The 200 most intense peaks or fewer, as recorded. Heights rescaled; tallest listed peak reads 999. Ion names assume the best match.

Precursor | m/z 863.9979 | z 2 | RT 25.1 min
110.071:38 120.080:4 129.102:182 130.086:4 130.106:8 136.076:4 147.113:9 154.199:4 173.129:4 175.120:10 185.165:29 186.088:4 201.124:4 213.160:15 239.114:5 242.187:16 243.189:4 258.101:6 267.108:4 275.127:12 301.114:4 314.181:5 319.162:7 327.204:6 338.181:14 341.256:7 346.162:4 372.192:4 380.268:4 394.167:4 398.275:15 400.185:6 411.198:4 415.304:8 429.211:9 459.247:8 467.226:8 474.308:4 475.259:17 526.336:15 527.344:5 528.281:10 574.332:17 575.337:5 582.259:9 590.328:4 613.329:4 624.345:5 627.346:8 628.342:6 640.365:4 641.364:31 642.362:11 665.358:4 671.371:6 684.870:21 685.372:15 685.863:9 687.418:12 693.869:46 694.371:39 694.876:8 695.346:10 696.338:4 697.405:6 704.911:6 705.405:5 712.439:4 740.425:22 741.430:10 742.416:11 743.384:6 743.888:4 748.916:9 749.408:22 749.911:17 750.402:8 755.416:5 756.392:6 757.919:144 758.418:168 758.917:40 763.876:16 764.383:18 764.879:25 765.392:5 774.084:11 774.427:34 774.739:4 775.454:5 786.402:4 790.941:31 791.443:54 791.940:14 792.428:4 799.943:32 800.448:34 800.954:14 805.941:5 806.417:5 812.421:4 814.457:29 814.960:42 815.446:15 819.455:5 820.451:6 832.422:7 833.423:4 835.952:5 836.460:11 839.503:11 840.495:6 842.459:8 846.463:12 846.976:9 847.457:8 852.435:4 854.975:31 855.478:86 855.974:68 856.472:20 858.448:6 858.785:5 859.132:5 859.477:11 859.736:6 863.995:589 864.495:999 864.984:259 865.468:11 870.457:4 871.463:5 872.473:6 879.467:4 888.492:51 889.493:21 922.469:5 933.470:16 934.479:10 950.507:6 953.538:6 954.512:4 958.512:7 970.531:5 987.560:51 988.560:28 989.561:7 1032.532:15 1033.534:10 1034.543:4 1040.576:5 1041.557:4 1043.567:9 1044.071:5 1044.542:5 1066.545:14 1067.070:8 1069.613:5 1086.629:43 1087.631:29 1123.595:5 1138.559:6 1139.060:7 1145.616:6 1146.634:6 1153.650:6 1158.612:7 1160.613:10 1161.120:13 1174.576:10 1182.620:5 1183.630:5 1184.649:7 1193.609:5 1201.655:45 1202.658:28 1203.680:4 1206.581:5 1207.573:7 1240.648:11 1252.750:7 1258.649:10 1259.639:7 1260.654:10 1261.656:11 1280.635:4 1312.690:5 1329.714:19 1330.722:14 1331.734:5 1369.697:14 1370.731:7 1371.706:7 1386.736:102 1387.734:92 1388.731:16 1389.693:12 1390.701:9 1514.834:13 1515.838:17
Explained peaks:
864.495: p^2 iso1
863.995: p^2
129.102: y1-18
758.418: y14^2 iso1
757.919: y14^2
1386.736: y13
1387.734: y13 iso1
855.478: p-17^2
855.974: p-17^2 iso1
791.443: b15^2 iso1
987.560: y9
888.492: y8
693.869: y13^2
1201.655: y11
1086.629: y10
814.960: y15^2 iso1
758.917: y14^2 iso2
694.371: y13^2 iso1
790.941: b15^2
641.364: b6
185.165: a2
1087.631: y10 iso1
814.457: y15^2
1202.658: y11 iso1
988.560: y9 iso1
740.425: b7
749.408: y14-17^2
889.493: y8 iso1
684.870: y13-18^2
856.472: p-17^2 iso2
1329.714: y12
574.332: y5
1515.838: y14 iso1
749.911: y14-17^2 iso1
475.259: y4
1388.731: y13 iso2
242.187: LK internal
398.275: b4
685.372: y13-18^2 iso1
526.336: b5
213.160: b2
791.940: b15^2 iso2
1369.697: y13-17
1330.722: y12 iso1
1514.834: y14
687.418: y6
642.362: b6 iso1
839.503: b8
741.430: b7 iso1
429.211: KGQD internal
147.113: y1
748.916: y14-18^2
130.106: y1-18 iso1
694.876: y13^2 iso2
341.256: b3
319.162: y3
989.561: y9 iso2
704.911: b13^2
400.185: GQDV internal
953.538: b9
872.473: y8-17 iso1
1153.650: b11
1331.734: y12 iso2
527.344: b5 iso1
871.463: y8-17
805.941: y15-17^2
314.181: KGQ internal
1312.690: y12-17
1040.576: b10
970.531: y9-17
575.337: y5 iso1
201.124: SI internal
130.086: y1-17
301.114: GQD internal
173.129: SI-28 internal
243.189: LK internal iso1
712.439: a7
380.268: b4-18
186.088: GQ internal
665.358: y12^2
Hits: {"VLKGQDVVNSIVRGDK": "99%"}
Bond coverage: 14 of 15
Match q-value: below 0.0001

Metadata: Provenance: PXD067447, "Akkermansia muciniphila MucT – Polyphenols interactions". Sample origin: Akkermansia muciniphila ATCC BAA-835. Conditions of this sample: strain: MucT (ATCC BAA-835); material: cells; medium: basal medium; treatment: vehicle control; time: 21 h. The digesting enzyme was trypsin. The mass spectrometer used was Orbitrap Exploris 480, with HCD as the fragmentation method.